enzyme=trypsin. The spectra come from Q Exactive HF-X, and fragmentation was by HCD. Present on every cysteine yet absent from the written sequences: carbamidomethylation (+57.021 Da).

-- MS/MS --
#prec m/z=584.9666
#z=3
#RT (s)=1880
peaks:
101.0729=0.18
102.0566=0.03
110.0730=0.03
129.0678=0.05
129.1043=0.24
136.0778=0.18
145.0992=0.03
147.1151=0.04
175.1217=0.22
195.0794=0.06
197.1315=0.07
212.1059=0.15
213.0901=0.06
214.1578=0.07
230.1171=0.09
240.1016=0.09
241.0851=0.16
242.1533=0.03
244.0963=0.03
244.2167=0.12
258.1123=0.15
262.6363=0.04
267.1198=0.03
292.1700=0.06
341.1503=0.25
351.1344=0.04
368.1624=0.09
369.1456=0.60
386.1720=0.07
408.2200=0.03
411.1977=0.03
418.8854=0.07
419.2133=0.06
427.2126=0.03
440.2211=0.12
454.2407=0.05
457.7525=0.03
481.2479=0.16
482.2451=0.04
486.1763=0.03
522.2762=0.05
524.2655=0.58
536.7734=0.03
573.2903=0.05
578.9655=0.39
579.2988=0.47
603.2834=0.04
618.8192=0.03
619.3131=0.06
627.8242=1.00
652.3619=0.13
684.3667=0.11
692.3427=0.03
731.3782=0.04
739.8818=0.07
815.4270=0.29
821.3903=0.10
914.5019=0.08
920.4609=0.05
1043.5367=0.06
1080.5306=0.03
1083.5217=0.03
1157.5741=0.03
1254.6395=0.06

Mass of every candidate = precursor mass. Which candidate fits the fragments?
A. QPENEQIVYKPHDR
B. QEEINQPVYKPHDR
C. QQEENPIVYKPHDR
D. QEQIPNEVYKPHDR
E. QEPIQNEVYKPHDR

D (QEQIPNEVYKPHDR). Matched b and y ions: 8 for A, 9 for B, 10 for C, 16 for D and 13 for E.

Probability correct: 0.99
Ion assignments: 627.8242 (y10(2+)) | 369.1456 (b3-NH3) | 524.2655 (y4) | 579.2988 (y9(2+)) | 578.9655 (precursor-H2O(3+)) | 815.4270 (y6) | 341.1503 (PNE internal) | 175.1217 (y1) | 101.0729 (a1) | 136.0778 (imm Y) | 241.0851 (b2-NH3) | 481.2479 (b4-H2O) | 258.1123 (b2) | 212.1059 (PN internal) | 652.3619 (y5) | 440.2211 (PNEV internal) | 684.3667 (y11(2+)) | 821.3903 (b7-H2O) | 230.1171 (a2) | 240.1016 (b2-H2O) | 368.1624 (b3-H2O) | 914.5019 (y7) | 214.1578 (QI-CO internal) | 386.1720 (b3) | 739.8818 (y12-NH3(2+)) | 292.1700 (YK internal) | 619.3131 (y10-NH3(2+)) | 1254.6395 (y10) | 1043.5367 (y8) | 522.2762 (y8(2+)) | 920.4609 (b8-H2O) | 603.2834 (PNEVY internal) | 262.6363 (y4(2+)) | 731.3782 (PNEVYK internal) | 618.8192 (y10-H2O(2+)) | 427.2126 (y3) | 692.3427 (b6-H2O) | 102.0566 (imm E) | 408.2200 (y6(2+)) | 1083.5217 (b9-H2O) | 242.1533 (QI internal) | 457.7525 (y7(2+)) | 244.0963 (NE internal) | 110.0730 (imm H)